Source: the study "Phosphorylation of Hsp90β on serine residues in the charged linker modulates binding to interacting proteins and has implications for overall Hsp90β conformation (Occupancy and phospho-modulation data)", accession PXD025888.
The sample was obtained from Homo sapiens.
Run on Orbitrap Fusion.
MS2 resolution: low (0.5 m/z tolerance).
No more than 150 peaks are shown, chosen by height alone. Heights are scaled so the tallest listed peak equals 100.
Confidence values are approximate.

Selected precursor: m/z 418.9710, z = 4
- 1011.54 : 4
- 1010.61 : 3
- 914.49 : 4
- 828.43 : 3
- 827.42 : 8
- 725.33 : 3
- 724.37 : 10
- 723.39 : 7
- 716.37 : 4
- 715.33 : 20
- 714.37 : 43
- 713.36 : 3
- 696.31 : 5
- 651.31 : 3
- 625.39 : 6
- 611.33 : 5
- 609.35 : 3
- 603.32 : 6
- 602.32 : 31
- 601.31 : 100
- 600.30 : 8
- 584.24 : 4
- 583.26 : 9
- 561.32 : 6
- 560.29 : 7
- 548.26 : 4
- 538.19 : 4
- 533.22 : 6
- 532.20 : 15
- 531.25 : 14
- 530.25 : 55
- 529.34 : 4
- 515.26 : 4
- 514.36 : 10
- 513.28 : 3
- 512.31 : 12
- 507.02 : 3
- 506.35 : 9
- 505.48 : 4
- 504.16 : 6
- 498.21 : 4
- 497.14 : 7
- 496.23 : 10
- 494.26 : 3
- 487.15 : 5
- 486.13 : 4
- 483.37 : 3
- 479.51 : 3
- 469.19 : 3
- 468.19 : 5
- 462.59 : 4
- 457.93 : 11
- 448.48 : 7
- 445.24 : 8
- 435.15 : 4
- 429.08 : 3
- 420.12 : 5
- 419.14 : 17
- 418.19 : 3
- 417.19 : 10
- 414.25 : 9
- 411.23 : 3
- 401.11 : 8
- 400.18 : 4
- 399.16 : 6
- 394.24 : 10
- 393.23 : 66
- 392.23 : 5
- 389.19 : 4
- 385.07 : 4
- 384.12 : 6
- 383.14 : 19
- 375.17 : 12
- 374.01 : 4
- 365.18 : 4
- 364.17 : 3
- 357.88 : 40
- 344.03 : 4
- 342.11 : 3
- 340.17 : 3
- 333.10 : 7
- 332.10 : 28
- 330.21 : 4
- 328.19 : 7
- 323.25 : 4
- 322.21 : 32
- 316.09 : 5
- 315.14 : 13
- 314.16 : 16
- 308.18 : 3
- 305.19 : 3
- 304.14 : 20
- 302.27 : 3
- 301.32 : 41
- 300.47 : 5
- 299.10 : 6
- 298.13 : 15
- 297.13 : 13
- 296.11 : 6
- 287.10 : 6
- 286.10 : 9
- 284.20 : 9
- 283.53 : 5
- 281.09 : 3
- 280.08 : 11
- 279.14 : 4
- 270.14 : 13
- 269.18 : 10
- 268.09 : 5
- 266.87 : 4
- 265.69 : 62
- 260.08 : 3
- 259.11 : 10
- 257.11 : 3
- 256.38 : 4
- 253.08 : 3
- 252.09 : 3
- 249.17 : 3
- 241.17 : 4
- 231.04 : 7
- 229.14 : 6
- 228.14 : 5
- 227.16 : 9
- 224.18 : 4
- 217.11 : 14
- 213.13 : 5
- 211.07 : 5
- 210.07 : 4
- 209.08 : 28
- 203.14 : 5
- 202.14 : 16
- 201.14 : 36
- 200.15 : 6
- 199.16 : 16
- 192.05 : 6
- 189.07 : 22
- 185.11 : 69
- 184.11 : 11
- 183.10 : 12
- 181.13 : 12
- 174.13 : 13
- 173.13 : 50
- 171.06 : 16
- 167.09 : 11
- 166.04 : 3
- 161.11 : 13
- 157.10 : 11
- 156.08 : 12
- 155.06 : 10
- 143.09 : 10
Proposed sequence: LSTDDLNSLIAHAHR[Label:13C(6)15N(4)] (0.99)
PTMs: a heavy SILAC label on R15
Formula: C64[13C]6H115N19[15N]4O24
Calculated mass: 1671.8568 Da
Precursor mass error: -1.1 ppm
Explained intensity: 49%
Cleavages seen: 10 of 14
Protein match: MICOS complex subunit MIC60 (IMMT, Q16891)
Observed mass: 1671.855 Da
Fragment ions: y1 +R[Label:13C(6)15N(4)] (185.11) | y2 +H (322.21) | y3 +A (393.23) | y4 +H (530.25) | y4²⁺ (265.69) | y5 +A (601.31) | y5²⁺ (301.32) | y6 +I (714.37) | y6²⁺ (357.88) | y7 +L (827.42) | y7²⁺ (414.25) | y8 +S (914.49) | b2 +LS (201.14) | b5 +TDD (532.20) | y1-H2O (167.09) | y2-H2O (304.14) | y3-H2O (375.17) | y4-H2O (512.31) | y5-H2O (583.26) | b2-H2O (183.10) | b3-H2O (284.20) | a2 (173.13) | y8²⁺ or y12³⁺ (457.93) | y3+i (394.24) | y4+i (531.25) | b5+i (533.22) | y5+i (602.32) | y6+i (715.33) | y7+i (828.43)